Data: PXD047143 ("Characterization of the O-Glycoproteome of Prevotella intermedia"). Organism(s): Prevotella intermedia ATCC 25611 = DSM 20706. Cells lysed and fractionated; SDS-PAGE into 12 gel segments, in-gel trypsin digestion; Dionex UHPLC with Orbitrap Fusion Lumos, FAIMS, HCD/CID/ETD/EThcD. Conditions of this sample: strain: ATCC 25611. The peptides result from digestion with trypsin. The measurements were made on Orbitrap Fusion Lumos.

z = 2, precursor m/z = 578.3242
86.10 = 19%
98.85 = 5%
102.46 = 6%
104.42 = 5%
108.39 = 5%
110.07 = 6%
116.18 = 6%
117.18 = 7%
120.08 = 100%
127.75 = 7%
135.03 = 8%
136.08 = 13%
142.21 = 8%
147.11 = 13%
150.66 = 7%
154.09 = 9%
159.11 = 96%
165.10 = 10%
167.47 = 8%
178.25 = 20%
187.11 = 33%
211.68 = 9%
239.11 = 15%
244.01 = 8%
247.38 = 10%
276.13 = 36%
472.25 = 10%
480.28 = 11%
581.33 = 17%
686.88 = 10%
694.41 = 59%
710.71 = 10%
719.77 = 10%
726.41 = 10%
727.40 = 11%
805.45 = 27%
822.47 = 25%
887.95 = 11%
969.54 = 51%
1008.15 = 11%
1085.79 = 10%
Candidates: {"SVFQITLGYK": "99%"}
PTMs: none | Intensity explained: 66% | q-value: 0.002 | Order taken from the database: S1-V2, L7-Y9
Annotation:
86.10 = 19% "L/I immonium"
98.85 = 5% "unknown"
102.46 = 6% "unknown"
104.42 = 5% "unknown"
108.39 = 5% "unknown"
110.07 = 6% "unknown"
116.18 = 6% "unknown"
117.18 = 7% "unknown"
120.08 = 100% "F immonium"
127.75 = 7% "unknown"
135.03 = 8% "unknown"
136.08 = 13% "Y immonium"
142.21 = 8% "unknown"
147.11 = 13% "y1"
150.66 = 7% "unknown"
154.09 = 9% "unknown"
159.11 = 96% "a2"
165.10 = 10% "unknown"
167.47 = 8% "unknown"
178.25 = 20% "unknown"
187.11 = 33% "b2"
211.68 = 9% "unknown"
239.11 = 15% "unknown"
244.01 = 8% "unknown"
247.38 = 10% "unknown"
276.13 = 36% "internal-FQ"
472.25 = 10% "unknown"
480.28 = 11% "y4"
581.33 = 17% "y5"
686.88 = 10% "unknown"
694.41 = 59% "y6"
710.71 = 10% "unknown"
719.77 = 10% "unknown"
726.41 = 10% "unknown"
727.40 = 11% "unknown"
805.45 = 27% "y7-NH3"
822.47 = 25% "y7"
887.95 = 11% "unknown"
969.54 = 51% "y8"
1008.15 = 11% "unknown"
1085.79 = 10% "unknown"